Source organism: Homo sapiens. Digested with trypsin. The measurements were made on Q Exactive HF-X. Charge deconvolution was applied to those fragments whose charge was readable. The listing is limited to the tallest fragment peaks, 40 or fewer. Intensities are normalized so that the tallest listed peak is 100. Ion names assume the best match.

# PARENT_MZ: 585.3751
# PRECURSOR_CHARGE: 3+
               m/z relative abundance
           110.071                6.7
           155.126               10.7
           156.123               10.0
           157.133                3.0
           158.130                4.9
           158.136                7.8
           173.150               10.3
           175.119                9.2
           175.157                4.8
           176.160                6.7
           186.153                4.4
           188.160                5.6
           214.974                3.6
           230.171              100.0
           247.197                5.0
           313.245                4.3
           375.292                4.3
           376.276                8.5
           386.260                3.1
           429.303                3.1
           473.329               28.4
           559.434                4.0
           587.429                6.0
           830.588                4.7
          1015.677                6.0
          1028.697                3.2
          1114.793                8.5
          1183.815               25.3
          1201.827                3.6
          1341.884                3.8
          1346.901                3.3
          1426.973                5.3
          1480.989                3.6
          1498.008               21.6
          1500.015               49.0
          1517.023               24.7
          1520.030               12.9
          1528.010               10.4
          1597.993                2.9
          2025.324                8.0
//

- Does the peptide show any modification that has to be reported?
  Yes. The peptide carries the following: a TMT 6/10/11-plex tag on the N-terminus, a TMT 6/10/11-plex tag on K1, a TMT 6/10/11-plex tag on K4, phosphorylation on S5 and a TMT 6/10/11-plex tag on K7.

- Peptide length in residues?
  Peptide length = 7 residues.

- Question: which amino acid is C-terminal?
  Lysine, K.

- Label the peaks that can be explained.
  376.276 is y1 +K[TMT6plex]; 473.329 is y2 +P; 587.429 is b1 +[TMT6plex]-K[TMT6plex]; 1114.793 is b4 +VAK[TMT6plex]; 1183.815 is b5-H3PO4; 559.434 is a1; 230.171 is tag ion

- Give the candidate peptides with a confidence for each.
  [TMT6plex]-K[TMT6plex]VAK[TMT6plex]S[Phospho]PK[TMT6plex] (confidence 99%)

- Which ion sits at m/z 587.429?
  m/z 587.429, ion b1, the first residue (K), charge 1+.

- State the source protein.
  Histone H1.5 (H1-5, P16401), residues 169 to 175 (other genes whose proteins hold it: 1).

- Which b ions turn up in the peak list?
  b1 and b4.